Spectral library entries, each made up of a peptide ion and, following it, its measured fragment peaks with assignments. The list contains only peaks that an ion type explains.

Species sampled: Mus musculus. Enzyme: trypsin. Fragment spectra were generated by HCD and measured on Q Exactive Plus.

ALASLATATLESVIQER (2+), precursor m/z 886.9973
157.13	29	a2
159.08	8	int(AS)
173.09	6	int(AT)
173.13	8	int(SL-CO)
175.12	26	y1
185.13	44	b2
201.12	8	int(SL)
254.15	28	int(LAS-H2O)
256.17	21	b3
272.16	17	int(LAS)
304.16	12	y2
325.19	51	b4-H2O
343.20	34	b4
428.29	8	a5
432.22	20	y3
438.27	29	b5-H2O
456.28	11	b5
509.31	12	b6-H2O
527.32	12	b6
545.31	23	y4
610.36	17	b7-H2O
644.37	16	y5
681.39	9	b8-H2O
731.40	39	y6
782.44	7	b9-H2O
842.44	6	y7-H2O
860.45	53	y7
973.53	38	y8
1056.56	7	y9-H2O
1074.58	77	y9
1145.62	60	y10
1228.65	9	y11-H2O
1246.67	100	y11
1317.70	79	y12
1430.79	21	y13
1517.82	10	y14
Est. probability: 0.99

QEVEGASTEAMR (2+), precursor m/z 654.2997
101.07	15	a1
102.06	16	imm(E)
104.05	12	imm(M)
129.07	7	int(GA)
175.12	31	y1
201.12	12	int(EV-CO)
229.12	17	int(EV)
230.11	33	a2
240.10	42	b2-H2O
241.08	20	b2-NH3
258.11	47	b2
286.14	14	int(VEG)
339.17	22	b3-H2O
340.15	36	b3-NH3
357.18	15	b3
377.20	27	y3
468.21	13	b4-H2O
506.24	14	y4
525.23	8	b5-H2O
607.28	17	y5
645.29	68	parent-H2O++
694.32	52	y6
765.36	24	y7
822.38	100	y8
933.40	18	y9-H2O
951.42	78	y9
1050.49	66	y10
Est. probability: 0.99